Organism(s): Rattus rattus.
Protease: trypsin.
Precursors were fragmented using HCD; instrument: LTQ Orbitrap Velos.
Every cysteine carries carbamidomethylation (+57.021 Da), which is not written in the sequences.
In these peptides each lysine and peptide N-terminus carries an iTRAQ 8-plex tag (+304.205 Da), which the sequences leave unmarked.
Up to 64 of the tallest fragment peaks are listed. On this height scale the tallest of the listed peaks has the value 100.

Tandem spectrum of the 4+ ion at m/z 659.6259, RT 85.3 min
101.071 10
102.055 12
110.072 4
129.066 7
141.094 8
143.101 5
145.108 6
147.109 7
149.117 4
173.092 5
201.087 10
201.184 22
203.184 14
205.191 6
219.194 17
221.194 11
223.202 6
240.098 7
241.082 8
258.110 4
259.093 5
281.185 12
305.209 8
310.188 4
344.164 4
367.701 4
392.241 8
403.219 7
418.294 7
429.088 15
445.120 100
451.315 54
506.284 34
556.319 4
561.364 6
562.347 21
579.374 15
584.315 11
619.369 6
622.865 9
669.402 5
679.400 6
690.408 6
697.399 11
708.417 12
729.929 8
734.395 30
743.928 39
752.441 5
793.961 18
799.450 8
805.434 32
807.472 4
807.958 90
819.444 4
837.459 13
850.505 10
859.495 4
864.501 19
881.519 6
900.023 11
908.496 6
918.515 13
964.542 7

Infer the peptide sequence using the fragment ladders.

In neutral form, the 4+ precursor at m/z 659.6259 has a mass of 2634.474 Da.

Stepping through the y ions from the C-terminus, beginning from water plus a proton (19.018):
y1 451.315: +432.297 = K(+304.21)
y2 579.374: +128.059 = Q
y3 708.417: +129.043 = E
y4 837.459: +129.042 = E
y5 908.496: +71.037 = A
Difference between MH+ and the last y ion: 1726.99 = an open gap

For the b series, read from the N-terminus and start from a proton (1.007):
b1 392.241: +391.234 = S with the terminal +304.21
b2 506.284: +114.043 = N
b3 619.369: +113.085 = L/I
b4 734.395: +115.026 = D
b5 805.434: +71.039 = A
b6 918.515: +113.081 = L/I

b 918.515 plus y 908.496 differs from the neutral mass plus two protons by 809.48 = an open gap

That gives SNLDAL(809.48 Da)AEEQK; these steps do not settle the rest. Each L may be isoleucine.

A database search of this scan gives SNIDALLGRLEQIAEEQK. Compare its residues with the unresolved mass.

- LGRLEQI: calculated 809.476, observed 809.48
Total: 2634.480 Da calculated, 2634.474 Da from the precursor.

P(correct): 0.99
Fragment matches: 101.071 immonium Q; 102.055 immonium E; 173.092 int(AE-CO); 201.087 int(AE); 240.098 int(EQ-H2O); 241.082 int(EE-H2O); 258.110 int(EQ); 259.093 int(EE); 305.209 cleaved tag; 392.241 b1; 451.315 y1; 506.284 b2; 561.364 y2-H2O; 562.347 y2-NH3; 579.374 y2; 619.369 b3; 622.865 b9++; 679.400 b10++; 690.408 y3-H2O; 708.417 y3; 734.395 b4; 743.928 b11++; 799.450 b12-NH3++; 805.434 b5; 807.958 b12++; 819.444 y4-H2O; 837.459 y4; 859.495 y12++; 864.501 b13++; 900.023 b14++; 908.496 y5; 918.515 b6; 964.542 b15++